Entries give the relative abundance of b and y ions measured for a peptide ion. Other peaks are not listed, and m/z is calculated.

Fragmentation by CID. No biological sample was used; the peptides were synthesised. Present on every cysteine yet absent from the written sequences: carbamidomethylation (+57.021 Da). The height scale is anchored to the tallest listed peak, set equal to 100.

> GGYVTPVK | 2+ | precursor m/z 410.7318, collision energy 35
147.1128/8% = y1, 246.1812/1% = y2, 278.1135/31% = b3, 343.2340/21% = y3, 353.7103/100% = y6 2+,
377.1819/38% = b4, 382.2211/7% = y7 2+, 444.2816/78% = y4, 478.2296/14% = b5, 543.3501/77% = y5,
575.2824/1% = b6, 674.3508/13% = b7, 706.4134/13% = y6

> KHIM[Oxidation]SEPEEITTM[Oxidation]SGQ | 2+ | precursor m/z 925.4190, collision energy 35
291.1299/4% = y3, 379.2452/6% = b3, 438.1653/13% = y4, 526.2806/8% = b4, 539.2130/19% = y5,
549.2502/4% = b9 2+, 605.7922/4% = b10 2+, 613.3126/6% = b5, 640.2607/53% = y6, 656.3161/4% = b11 2+,
706.8400/6% = b12 2+, 742.3552/87% = b6, 753.3447/21% = y7, 780.3577/47% = b13 2+, 823.8737/42% = b14 2+,
839.4080/4% = b7, 852.3844/74% = b15 2+, 861.3715/17% = y15 2+, 882.3873/11% = y8, 968.4506/19% = b8,
1097.4932/32% = b9, 1108.4827/89% = y10, 1210.5773/100% = b10, 1237.5253/4% = y11, 1311.6249/34% = b11,
1324.5573/6% = y12, 1412.6726/21% = b12, 1471.5927/6% = y13, 1559.7080/6% = b13, 1584.6768/6% = y14

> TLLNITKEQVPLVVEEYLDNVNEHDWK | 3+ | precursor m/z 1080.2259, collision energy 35
328.2231/2% = b3, 333.1921/16% = y2, 357.6639/2% = y5 2+, 414.6854/2% = y6 2+, 442.2660/8% = b4,
448.2191/9% = y3, 457.2713/4% = b8 2+, 521.3006/14% = b9 2+, 555.3501/13% = b5, 570.8348/6% = b10 2+,
578.7545/2% = y9 2+, 585.2780/22% = y4, 619.3611/5% = b11 2+, 635.2966/5% = y10 2+, 656.3978/7% = b6,
675.9032/11% = b12 2+, 714.3206/13% = y5, 716.8282/17% = y11 2+, 725.4374/13% = b13 2+, 774.9716/7% = b14 2+,
781.3495/9% = y12 2+, 784.4927/6% = b7, 828.3635/41% = y6, 839.4929/3% = b15 2+, 845.8708/8% = y13 2+,
895.4050/30% = y14 2+, 904.0142/8% = b16 2+, 913.5353/18% = b8, 927.4319/23% = y7, 944.9392/10% = y15 2+,
985.5459/7% = b17 2+, 1001.4813/3% = y16 2+, 1041.5939/86% = b9, 1042.0879/67% = b18 2+, 1050.0077/31% = y17 2+,
1099.6013/12% = b19 2+, 1140.6624/100% = b10, 1156.5018/67% = y9, 1163.5712/11% = y19 2+, 1206.1571/8% = b21 2+,
1228.0924/30% = y20 2+, 1237.7151/5% = b11, 1263.1785/2% = b22 2+, 1269.5858/47% = y10, 1292.1399/35% = y21 2+,
1327.6998/4% = b23 2+, 1342.6637/63% = y22 2+, 1350.7991/13% = b12, 1396.2292/3% = b24 2+, 1399.2058/6% = y23 2+,
1432.6492/29% = y11, 1449.8676/22% = b13, 1453.7427/78% = b25 2+, 1456.2273/20% = y24 2+, 1512.7693/3% = y25 2+,
1546.7823/14% = b26 2+, 1548.9359/15% = b14, 1561.6918/13% = y12, 1677.9785/4% = b15, 1690.7344/16% = y13,
1789.8027/11% = y14, 1807.0211/3% = b16, 1888.8712/2% = y15, 1970.0845/1% = b17

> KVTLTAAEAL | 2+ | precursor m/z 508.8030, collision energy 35
203.1390/32% = y2, 228.1707/3% = b2, 272.1787/4% = b5 2+, 329.2183/11% = b3, 332.1816/14% = y3,
343.2158/6% = b7 2+, 403.2187/14% = y4, 407.7371/19% = b8 2+, 442.3024/30% = b4, 443.2556/86% = b9 2+,
474.2558/21% = y5, 543.3501/30% = b5, 575.3035/21% = y6, 614.3872/23% = b6, 685.4243/39% = b7,
688.3876/8% = y7, 789.4352/6% = y8, 814.4669/91% = b8, 885.5040/100% = b9, 888.5037/2% = y9

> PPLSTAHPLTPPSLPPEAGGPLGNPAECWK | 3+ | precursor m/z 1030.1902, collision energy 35
395.2289/3% = b4, 493.2228/3% = y3, 586.2819/2% = y10 2+, 614.7926/1% = y11 2+, 622.2654/2% = y4,
648.8510/2% = b13 2+, 678.8219/2% = y13 2+, 704.3726/11% = b7, 705.3930/11% = b14 2+, 753.9194/6% = b15 2+,
790.3552/10% = y6, 791.8696/3% = y15 2+, 801.4254/5% = b8, 802.4457/2% = b16 2+, 840.3959/100% = y16 2+,
866.9670/4% = b17 2+, 896.9380/5% = y17 2+, 902.4856/10% = b18 2+, 904.3982/5% = y7, 914.5094/6% = b9,
930.9963/6% = b19 2+, 940.4540/3% = y18 2+, 959.5071/6% = b20 2+, 961.4196/9% = y8, 988.9803/5% = y19 2+,
1008.0334/9% = b21 2+, 1015.5571/32% = b10, 1037.5067/3% = y20 2+, 1064.5754/5% = b22 2+, 1074.5037/1% = y9,
1088.0306/1% = y21 2+, 1093.0862/2% = b23 2+, 1112.6099/20% = b11, 1150.1077/8% = b24 2+, 1171.5564/9% = y10,
1193.0990/9% = y23 2+, 1198.6340/1% = b25 2+, 1228.5779/8% = y11, 1234.1526/1% = b26 2+, 1261.6284/2% = y24 2+,
1285.5994/13% = y12, 1296.6947/3% = b13, 1298.6740/6% = b27 2+, 1347.6709/2% = y26 2+, 1356.6365/7% = y13,
1378.6892/2% = b28 2+, 1391.1869/1% = y27 2+, 1409.7787/46% = b14, 1471.7289/3% = b29 2+, 1485.6791/2% = y14,
1496.2552/1% = y29 2+, 1582.7318/10% = y15, 1603.8843/2% = b16, 1679.7847/20% = y16

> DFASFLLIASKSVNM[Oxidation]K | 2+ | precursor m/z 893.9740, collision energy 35
408.1911/12% = y3, 507.2596/6% = y4, 568.2402/6% = b5, 594.2916/38% = y5, 610.3575/12% = y11 2+,
681.3243/38% = b6, 683.8918/6% = y12 2+, 722.3865/31% = y6, 727.4078/25% = y13 2+, 747.4036/6% = b14 2+,
762.9263/19% = y14 2+, 794.4083/56% = b7, 809.4186/69% = y7, 820.9213/12% = b15 2+, 836.4606/44% = y15 2+,
880.4557/100% = y8, 907.4924/19% = b8, 978.5295/25% = b9, 993.5397/88% = y9, 1065.5615/12% = b10,
1106.6238/69% = y10, 1219.7079/25% = y11, 1280.6885/12% = b12, 1366.7762/6% = y12, 1379.7570/6% = b13,
1493.7998/12% = b14

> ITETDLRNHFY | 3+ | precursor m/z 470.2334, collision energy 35
182.0812/27% = y1, 215.1390/18% = b2, 233.6079/3% = y3 2+, 329.1496/5% = y2, 344.1816/6% = b3,
368.6799/1% = y5 2+, 415.2243/2% = b7 2+, 425.2219/100% = y6 2+, 445.2293/3% = b4, 482.7354/2% = y7 2+,
533.2593/10% = y8 2+, 540.7753/6% = b9 2+, 560.2562/14% = b5, 580.2514/2% = y4, 597.7805/94% = y9 2+,
614.3094/17% = b10 2+, 648.3044/66% = y10 2+, 736.3525/2% = y5

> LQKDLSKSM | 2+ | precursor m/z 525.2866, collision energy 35
150.0583/2% = y1, 237.0903/24% = y2, 242.1499/40% = b2, 243.1396/2% = b4 2+, 365.1853/10% = y3,
370.2449/2% = b3, 404.7153/19% = y7 2+, 407.2451/14% = b7 2+, 450.7611/71% = b8 2+, 452.2173/19% = y4,
468.7446/33% = y8 2+, 485.2718/64% = b4, 565.3014/33% = y5, 598.3559/14% = b5, 680.3284/43% = y6,
685.3879/14% = b6, 808.4233/100% = y7, 813.4828/45% = b7, 900.5149/12% = b8

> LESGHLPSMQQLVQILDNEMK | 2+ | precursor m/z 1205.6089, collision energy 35
521.2388/3% = y4, 524.2463/4% = b5, 636.2657/3% = y5, 637.3304/11% = b6, 749.3498/4% = y6,
795.4049/3% = y13 2+, 821.4152/9% = b8, 862.4339/3% = y7, 943.9894/3% = y16 2+, 952.4557/2% = b9,
990.4924/4% = y8, 1012.5188/2% = y17 2+, 1041.0295/2% = y18 2+, 1067.0359/3% = b19 2+, 1080.5143/2% = b10,
1084.5455/5% = y19 2+, 1089.5609/5% = y9, 1132.5562/2% = b20 2+, 1149.0669/2% = y20 2+, 1321.6569/3% = b12,
1330.7035/3% = y11, 1420.7253/7% = b13, 1458.7621/3% = y12, 1548.7839/5% = b14, 1589.8026/100% = y13,
1661.8679/6% = b15, 1676.8346/2% = y14, 1773.8873/42% = y15, 1774.9520/6% = b16, 1886.9714/5% = y16,
1889.9790/7% = b17

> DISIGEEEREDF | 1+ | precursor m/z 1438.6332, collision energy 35
566.2569/6% = y4, 695.2995/9% = y5, 824.3421/7% = y6, 1010.4061/4% = y8, 1029.4847/5% = b9,
1123.4902/3% = y9, 1158.5273/24% = b10, 1210.5222/5% = y10, 1273.5543/70% = b11, 1323.6063/100% = y11

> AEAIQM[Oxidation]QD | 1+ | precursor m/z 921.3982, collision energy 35
272.1241/2% = b3, 385.2082/4% = b4, 409.1388/38% = y3, 513.2667/12% = b5, 537.1973/44% = y4,
650.2814/24% = y5, 660.3021/57% = b6, 721.3185/48% = y6, 788.3607/100% = b7, 850.3611/3% = y7

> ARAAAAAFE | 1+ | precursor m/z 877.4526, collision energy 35
295.1288/6% = y2, 299.1826/6% = b3, 370.2197/6% = b4, 437.2031/1% = y4, 441.2568/11% = b5,
508.2402/3% = y5, 512.2939/15% = b6, 583.3311/31% = b7, 650.3144/3% = y7, 730.3995/100% = b8,
806.4155/8% = y8

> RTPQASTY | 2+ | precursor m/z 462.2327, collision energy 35
182.0812/54% = y1, 258.1561/9% = b2, 277.6559/1% = b5 2+, 283.1288/35% = y2, 355.2088/20% = b3,
370.1609/15% = y3, 371.6957/13% = b7 2+, 441.1980/10% = y4, 483.2674/18% = b4, 554.3045/31% = b5,
641.3365/42% = b6, 666.3093/11% = y6, 742.3842/100% = b7

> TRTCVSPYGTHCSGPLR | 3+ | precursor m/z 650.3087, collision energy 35
258.1561/3% = b2, 260.1208/2% = b4 2+, 288.2030/1% = y2, 345.1736/3% = y6 2+, 353.1711/6% = b6 2+,
359.2037/4% = b3, 385.2558/7% = y3, 401.6974/7% = b7 2+, 413.7031/42% = y7 2+, 442.2773/20% = y4,
464.2269/14% = y8 2+, 483.2291/7% = b8 2+, 492.7376/14% = y9 2+, 511.7398/6% = b9 2+, 519.2344/6% = b4,
529.3093/60% = y5, 562.2637/5% = b10 2+, 574.2693/5% = y10 2+, 618.3028/30% = b5, 622.7957/40% = y11 2+,
630.7932/30% = b11 2+, 666.3117/12% = y12 2+, 689.3399/100% = y6, 705.3348/40% = b6, 710.8085/23% = b12 2+,
715.8459/2% = y13 2+, 754.3245/11% = b13 2+, 782.8352/14% = b14 2+, 795.8612/3% = y14 2+, 826.3988/37% = y7,
831.3616/6% = b15 2+, 846.3851/15% = y15 2+, 887.9036/26% = b16 2+, 924.4356/1% = y16 2+, 927.4465/10% = y8,
965.4509/18% = b8, 984.4680/20% = y9, 1022.4724/15% = b9, 1123.5200/26% = b10, 1147.5312/6% = y10,
1244.5841/7% = y11, 1260.5790/1% = b11